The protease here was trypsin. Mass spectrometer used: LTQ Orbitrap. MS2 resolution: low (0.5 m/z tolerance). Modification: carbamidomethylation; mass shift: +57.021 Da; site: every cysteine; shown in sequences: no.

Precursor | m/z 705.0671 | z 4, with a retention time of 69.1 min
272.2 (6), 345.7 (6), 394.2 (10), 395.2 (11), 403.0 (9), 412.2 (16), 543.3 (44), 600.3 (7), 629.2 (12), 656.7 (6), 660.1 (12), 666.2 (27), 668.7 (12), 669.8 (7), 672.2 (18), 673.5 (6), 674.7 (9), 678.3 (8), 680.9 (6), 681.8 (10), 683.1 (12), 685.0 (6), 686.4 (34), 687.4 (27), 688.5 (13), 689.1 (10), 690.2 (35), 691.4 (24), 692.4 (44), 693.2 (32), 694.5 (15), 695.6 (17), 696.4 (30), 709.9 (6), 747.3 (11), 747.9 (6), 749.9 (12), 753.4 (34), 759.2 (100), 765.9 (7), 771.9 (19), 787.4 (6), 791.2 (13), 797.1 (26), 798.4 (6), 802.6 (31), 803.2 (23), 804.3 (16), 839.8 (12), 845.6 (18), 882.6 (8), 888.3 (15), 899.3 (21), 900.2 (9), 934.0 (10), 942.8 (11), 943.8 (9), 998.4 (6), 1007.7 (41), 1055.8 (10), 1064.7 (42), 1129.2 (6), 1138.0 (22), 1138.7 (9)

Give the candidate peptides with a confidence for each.
FYQQNK(+6.02)PLHNMSTSDSENFMQQH (prob. 0.99)

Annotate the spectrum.
272.2: y4++
345.7: y5++
394.2: y3-H2O
395.2: y3-NH3
403.0: y6++
412.2: y3
543.3: y4
629.2: b16+++
672.2: y5-H2O or b17+++
690.2: y5
695.6: b11-H2O++
747.9: b12++
759.2: b19+++
845.6: b21+++
899.3: b15++
934.0: b16-H2O++
942.8: b16++
998.4: b17-H2O++
1007.7: b17++
1064.7: b18++
1129.2: b19-H2O++
1138.0: b19++

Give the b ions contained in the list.
b12, b15, b16, b17, b18, b19 and b21.

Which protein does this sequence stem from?
Negative RAS protein regulator protein (RPI1, P23250), residues 385 to 407.

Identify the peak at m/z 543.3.
The ion y4 gives the peak at m/z 543.3; it corresponds to the last 4 residues (MQQH), charge 1+.